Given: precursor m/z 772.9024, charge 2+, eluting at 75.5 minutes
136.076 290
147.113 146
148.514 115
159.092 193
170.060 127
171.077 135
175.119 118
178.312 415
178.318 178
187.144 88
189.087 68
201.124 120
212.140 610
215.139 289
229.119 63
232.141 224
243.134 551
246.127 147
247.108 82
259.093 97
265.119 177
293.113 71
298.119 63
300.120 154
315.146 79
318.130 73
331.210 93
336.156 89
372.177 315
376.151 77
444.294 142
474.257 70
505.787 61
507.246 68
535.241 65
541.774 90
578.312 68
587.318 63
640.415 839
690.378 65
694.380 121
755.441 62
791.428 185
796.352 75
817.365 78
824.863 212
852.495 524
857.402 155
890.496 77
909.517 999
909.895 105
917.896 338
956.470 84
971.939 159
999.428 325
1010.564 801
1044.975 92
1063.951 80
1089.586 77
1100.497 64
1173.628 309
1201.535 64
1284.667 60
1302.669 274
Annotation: 136.076 -> Imm-Y; 175.119 -> y1; 215.139 -> a2; 232.141 -> y2; 243.134 -> b2; 247.108 -> YT-H2O internal; 259.093 -> EE internal; 265.119 -> YT internal; 293.113 -> EY internal; 331.210 -> y3; 372.177 -> b3; 444.294 -> y4; 505.787 -> y10(2+); 507.246 -> a4; 535.241 -> b4; 578.312 -> y11-H2O(2+); 587.318 -> y11(2+); 640.415 -> y6; 755.441 -> y7; 852.495 -> y8; 909.517 -> y9; 1010.564 -> y10; 1173.628 -> y11; 1284.667 -> y12-H2O; 1302.669 -> y12
ID: IEEYTGPDPVLVGR (0.99)
Molecular formula: C69H109N17O23 | Theoretical neutral mass: 1543.7882 Da | Bond coverage: 11 of 13 | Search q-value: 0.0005 | Protein: Cadherin-11 (CDH11, P55287) | Location: 63-76 | Peptide ends: one end was not made by the enzyme

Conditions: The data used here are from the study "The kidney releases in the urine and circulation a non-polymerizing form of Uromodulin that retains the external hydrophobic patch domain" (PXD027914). Organism(s): Homo sapiens. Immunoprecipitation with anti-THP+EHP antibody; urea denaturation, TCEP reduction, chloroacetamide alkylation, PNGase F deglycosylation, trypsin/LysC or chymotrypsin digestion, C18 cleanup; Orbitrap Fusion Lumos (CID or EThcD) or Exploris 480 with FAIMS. Protease: trypsin. Fragmented by HCD.